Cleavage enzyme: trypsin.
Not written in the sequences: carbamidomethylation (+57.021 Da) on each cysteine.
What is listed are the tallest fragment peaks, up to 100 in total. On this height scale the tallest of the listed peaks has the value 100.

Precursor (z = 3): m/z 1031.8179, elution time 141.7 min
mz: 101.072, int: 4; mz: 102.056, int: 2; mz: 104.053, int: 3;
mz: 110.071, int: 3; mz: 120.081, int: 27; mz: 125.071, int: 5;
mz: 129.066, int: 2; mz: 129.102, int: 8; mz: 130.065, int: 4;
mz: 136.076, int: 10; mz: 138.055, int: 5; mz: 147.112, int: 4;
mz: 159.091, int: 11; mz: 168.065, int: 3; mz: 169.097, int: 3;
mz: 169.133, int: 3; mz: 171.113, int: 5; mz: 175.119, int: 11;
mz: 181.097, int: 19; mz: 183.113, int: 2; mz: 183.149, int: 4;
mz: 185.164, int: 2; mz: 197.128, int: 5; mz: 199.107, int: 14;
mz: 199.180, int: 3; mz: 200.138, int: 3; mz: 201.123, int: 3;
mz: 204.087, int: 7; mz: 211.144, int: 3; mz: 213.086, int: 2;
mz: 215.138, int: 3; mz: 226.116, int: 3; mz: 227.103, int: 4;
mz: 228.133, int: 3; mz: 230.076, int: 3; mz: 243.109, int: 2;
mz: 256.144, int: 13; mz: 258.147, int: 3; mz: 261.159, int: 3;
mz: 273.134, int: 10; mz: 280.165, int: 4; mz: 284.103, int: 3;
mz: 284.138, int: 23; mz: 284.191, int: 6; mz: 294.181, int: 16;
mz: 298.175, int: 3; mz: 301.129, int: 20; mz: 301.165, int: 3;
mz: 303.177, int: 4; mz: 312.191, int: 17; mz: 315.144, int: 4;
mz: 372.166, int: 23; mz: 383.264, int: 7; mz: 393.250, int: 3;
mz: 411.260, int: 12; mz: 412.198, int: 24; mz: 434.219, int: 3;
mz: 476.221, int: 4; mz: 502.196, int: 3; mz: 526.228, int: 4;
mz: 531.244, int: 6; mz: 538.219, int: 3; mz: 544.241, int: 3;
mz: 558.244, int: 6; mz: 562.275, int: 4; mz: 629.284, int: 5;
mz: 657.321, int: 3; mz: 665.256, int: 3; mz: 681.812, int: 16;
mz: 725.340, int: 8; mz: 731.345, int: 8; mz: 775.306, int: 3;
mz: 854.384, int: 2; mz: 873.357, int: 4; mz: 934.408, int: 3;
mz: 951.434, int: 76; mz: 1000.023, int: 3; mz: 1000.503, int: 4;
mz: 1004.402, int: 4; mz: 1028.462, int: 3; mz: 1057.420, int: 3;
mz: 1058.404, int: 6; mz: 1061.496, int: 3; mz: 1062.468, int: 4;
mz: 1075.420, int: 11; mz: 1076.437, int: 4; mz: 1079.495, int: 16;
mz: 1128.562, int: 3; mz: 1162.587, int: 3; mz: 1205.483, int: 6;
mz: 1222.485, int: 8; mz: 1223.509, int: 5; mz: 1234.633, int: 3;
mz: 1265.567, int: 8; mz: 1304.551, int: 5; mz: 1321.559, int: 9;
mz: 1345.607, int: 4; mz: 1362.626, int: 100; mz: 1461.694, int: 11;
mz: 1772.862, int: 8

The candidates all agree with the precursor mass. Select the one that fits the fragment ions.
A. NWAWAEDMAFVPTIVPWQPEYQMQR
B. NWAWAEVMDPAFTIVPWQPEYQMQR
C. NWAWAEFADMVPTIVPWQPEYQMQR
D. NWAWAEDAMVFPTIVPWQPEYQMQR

Option: A; peptide: NWAWAEDMAFVPTIVPWQPEYQMQR. Number of matched b and y ions: 24 for A, 18 for B, 21 for C and 22 for D.

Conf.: 0.99
Fragment ions:
175.119,y1
303.177,y2
434.219,y3
562.275,y4
725.340,y5
854.384,y6
951.434,y7
476.221,y7^2
1079.495,y8
1265.567,y9
1362.626,y10
681.812,y10^2
1461.694,y11
731.345,y11^2
1772.862,y14
301.129,b2
372.166,b3
558.244,b4
629.284,b5
873.357,b7
1004.402,b8
1075.420,b9
1222.485,b10
1321.559,b11
934.408,y7-NH3
1061.496,y8-H2O
1062.468,y8-NH3
531.244,y8-H2O^2
1345.607,y10-NH3
284.103,b2-NH3
1057.420,b9-H2O
1058.404,b9-NH3
1205.483,b10-NH3
1304.551,b11-NH3
273.134,a2
169.133,internal VP-CO
171.113,internal PT-CO
181.097,internal PT-H2O
197.128,internal VP
199.107,internal PT
215.138,internal TI
226.116,internal QP
227.103,internal PE
256.144,internal PW-CO
280.165,internal VPT-H2O
284.138,internal PW
294.181,internal PTI-H2O
298.175,internal VPT
312.191,internal PTI
315.144,internal WQ
411.260,internal VPTI
412.198,internal PWQ
502.196,internal WAED
101.072,imm(Q)
102.056,imm(E)
104.053,imm(M)
120.081,imm(F)
136.076,imm(Y)
159.091,imm(W)